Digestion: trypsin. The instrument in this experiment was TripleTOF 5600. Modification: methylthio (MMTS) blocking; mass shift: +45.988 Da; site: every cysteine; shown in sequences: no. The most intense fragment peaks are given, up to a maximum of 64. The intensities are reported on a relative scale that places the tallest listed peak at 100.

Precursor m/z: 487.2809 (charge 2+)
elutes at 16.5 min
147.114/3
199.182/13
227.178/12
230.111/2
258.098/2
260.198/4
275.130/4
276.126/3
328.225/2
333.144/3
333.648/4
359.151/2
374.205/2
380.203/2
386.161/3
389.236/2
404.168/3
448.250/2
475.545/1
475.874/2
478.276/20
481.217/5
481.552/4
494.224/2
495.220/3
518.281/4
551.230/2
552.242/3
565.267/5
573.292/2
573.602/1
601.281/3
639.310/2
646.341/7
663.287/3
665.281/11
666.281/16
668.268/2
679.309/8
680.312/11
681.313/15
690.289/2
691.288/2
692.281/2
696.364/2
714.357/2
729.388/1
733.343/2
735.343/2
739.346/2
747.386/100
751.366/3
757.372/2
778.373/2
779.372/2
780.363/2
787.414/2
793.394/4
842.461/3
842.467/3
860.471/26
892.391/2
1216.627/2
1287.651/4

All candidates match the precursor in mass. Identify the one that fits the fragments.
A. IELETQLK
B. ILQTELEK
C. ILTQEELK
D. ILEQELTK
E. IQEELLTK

ILTQEELK, labeled C.

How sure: 99%
Assigned peaks:
  147.11 y1 +K
  260.20 y2 +L
  389.24 y3 +E
  518.28 y4 +E
  646.34 y5 +Q
  747.39 y6 +T
  374.21 y6^2
  860.47 y7 +L
  227.18 b2 +IL
  328.23 b3 +T
  714.36 b6 +QEE
  729.39 y6-H2O
  842.46 y7-H2O
  696.36 b6-H2O
  199.18 a2
  478.28 prec-H2O^2
  230.11 internal-TQ
  359.15 internal-TQE
Probable co-eluting peptide: HHEFNINADMTK [z=3] - b2 275.13, b3 404.17, y4 494.22, b4 551.23, y5 565.27, b5 665.28, y6 679.31, b6 778.37